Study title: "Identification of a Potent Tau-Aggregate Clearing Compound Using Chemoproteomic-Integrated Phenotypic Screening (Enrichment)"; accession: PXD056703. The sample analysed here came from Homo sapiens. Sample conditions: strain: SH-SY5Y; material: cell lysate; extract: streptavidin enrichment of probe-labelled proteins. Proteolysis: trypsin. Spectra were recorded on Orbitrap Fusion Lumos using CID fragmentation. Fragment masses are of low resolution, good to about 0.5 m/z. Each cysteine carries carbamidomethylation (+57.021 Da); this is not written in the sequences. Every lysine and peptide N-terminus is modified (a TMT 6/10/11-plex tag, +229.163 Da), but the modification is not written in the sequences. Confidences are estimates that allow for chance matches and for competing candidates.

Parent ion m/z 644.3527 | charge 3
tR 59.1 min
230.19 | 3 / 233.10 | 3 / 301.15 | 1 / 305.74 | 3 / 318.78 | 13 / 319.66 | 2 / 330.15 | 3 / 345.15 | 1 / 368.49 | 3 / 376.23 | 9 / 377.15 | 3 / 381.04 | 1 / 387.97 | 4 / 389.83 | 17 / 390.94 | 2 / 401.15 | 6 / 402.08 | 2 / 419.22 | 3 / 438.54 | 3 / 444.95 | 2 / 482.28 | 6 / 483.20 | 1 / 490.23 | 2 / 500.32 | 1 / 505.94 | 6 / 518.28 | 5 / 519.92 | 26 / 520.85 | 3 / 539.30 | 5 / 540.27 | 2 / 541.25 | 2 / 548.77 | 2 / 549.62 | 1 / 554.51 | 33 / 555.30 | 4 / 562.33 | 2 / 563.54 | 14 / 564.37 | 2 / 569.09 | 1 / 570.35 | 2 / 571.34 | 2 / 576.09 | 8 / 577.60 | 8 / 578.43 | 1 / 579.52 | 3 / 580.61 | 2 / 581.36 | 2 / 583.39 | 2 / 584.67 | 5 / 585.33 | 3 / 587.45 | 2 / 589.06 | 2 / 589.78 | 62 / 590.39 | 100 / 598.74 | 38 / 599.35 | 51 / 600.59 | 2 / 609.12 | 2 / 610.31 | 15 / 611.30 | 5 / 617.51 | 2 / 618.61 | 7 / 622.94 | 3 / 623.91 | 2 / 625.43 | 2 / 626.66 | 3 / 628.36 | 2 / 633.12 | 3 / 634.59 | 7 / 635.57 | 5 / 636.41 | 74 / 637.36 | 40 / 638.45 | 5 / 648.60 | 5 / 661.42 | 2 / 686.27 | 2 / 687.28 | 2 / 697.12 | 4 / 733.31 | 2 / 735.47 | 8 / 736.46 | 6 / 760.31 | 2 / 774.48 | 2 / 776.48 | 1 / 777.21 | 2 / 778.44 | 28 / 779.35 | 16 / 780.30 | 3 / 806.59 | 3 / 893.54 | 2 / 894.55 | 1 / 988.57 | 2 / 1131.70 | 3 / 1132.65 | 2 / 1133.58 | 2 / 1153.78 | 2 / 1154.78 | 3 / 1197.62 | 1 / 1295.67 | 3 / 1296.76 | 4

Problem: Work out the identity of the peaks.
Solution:
  376.23 y(1) +K
  539.30 y(2) +Y
  636.41 y(3) +P
  318.78 y(3)²⁺
  735.47 y(4) +V
  806.59 y(5) +A
  893.54 y(6) +S
  1153.78 y(8) +PY
  577.60 y(8)²⁺
  482.28 b(2) +DH
  610.31 b(3) +Q
  305.74 b(3)²⁺
  389.83 b(5)²⁺ +PA
  563.54 b(8)²⁺ +PYS
  598.74 b(9)²⁺ +A
  1295.67 b(10) +V
  554.51 b(8)-H2O²⁺
  589.78 b(9)-H2O²⁺
  519.92 b(7)²⁺ or y(7)-H2O²⁺
  778.44 b(5) or b(12)²⁺
  377.15 y(1) M+1
  483.20 b(2) M+1
  540.27 y(2) M+1
  611.30 b(3) M+1
  637.36 y(3) M+1

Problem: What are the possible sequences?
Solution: DHQPAPYSAVPYK (very high, 99%)